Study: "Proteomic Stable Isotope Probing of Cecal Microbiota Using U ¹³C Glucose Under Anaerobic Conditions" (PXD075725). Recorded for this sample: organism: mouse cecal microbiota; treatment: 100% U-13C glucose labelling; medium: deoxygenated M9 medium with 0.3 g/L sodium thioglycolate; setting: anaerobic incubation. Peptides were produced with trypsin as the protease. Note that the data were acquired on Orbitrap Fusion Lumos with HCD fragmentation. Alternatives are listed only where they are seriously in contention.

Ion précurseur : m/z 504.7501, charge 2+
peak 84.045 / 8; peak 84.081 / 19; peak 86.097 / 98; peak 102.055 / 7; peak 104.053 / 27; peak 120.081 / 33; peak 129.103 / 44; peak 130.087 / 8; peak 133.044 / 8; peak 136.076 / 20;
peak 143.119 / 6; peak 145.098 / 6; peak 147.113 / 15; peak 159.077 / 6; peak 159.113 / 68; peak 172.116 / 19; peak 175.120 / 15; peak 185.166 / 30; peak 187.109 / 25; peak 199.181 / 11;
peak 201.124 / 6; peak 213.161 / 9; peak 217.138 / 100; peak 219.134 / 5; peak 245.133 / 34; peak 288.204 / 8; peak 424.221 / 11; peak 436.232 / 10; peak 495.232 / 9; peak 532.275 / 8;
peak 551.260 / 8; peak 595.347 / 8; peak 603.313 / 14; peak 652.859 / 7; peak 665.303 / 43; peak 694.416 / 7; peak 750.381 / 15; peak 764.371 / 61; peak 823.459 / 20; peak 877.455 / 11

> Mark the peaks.
86.097: immonium L/I
104.053: immonium M
120.081: immonium F
175.120: y1
185.166: int. LV-CO
213.161: int. LV
217.138: a2
245.133: b2
436.232: y3
551.260: y4
665.303: y5
764.371: y6
877.455: y7

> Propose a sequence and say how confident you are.
MLVNDNFR
Confidence in the match: 0.99
Also possible: none in contention

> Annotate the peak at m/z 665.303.
Peak at m/z 665.303, assigned y5: the last 5 residues (NDNFR), charge 1+.

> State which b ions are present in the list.
b2.

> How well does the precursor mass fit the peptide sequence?
The mass error is -0.2 ppm, as the calculated m/z is 504.7502.